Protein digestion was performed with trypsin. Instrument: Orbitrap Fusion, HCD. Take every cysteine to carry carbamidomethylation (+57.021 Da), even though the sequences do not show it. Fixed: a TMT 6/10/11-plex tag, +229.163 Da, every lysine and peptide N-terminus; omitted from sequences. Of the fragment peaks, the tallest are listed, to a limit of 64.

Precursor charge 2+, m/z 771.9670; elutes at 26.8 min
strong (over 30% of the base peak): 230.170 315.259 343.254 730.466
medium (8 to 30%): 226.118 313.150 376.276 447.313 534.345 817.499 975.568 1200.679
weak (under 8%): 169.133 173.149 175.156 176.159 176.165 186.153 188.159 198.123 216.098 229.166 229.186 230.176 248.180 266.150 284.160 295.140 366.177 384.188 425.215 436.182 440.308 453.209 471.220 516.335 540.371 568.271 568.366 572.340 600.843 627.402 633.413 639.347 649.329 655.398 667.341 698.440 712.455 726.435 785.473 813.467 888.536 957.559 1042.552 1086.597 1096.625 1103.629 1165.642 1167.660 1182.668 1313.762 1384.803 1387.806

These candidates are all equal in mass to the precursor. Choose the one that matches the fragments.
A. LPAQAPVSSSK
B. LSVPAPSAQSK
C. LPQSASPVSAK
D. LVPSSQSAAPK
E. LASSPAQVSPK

C

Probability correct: 99%
Peak annotations: 198.123 -> internal PQ-CO; 216.098 -> internal QS; 226.118 -> internal PQ; 230.170 -> whole tag; 266.150 -> internal SPV-H2O; 284.160 -> internal SPV; 295.140 -> internal PQS-H2O; 313.150 -> internal PQS; 315.259 -> a1; 343.254 -> b1; 376.276 -> y1; 384.188 -> internal PQSA; 440.308 -> b2; 447.313 -> y2; 471.220 -> internal PQSAS; 516.335 -> y3-H2O; 534.345 -> y3; 540.371 -> a3; 568.271 -> internal PQSASP; 568.366 -> b3; 600.843 -> y10++; 627.402 -> a4; 633.413 -> y4; 655.398 -> b4; 698.440 -> a5; 712.455 -> y5-H2O; 726.435 -> b5; 730.466 -> y5; 785.473 -> a6; 813.467 -> b6; 817.499 -> y6; 888.536 -> y7; 957.559 -> y8-H2O; 975.568 -> y8; 1086.597 -> y9-NH3; 1096.625 -> b9; 1103.629 -> y9; 1167.660 -> b10; 1182.668 -> y10-H2O; 1200.679 -> y10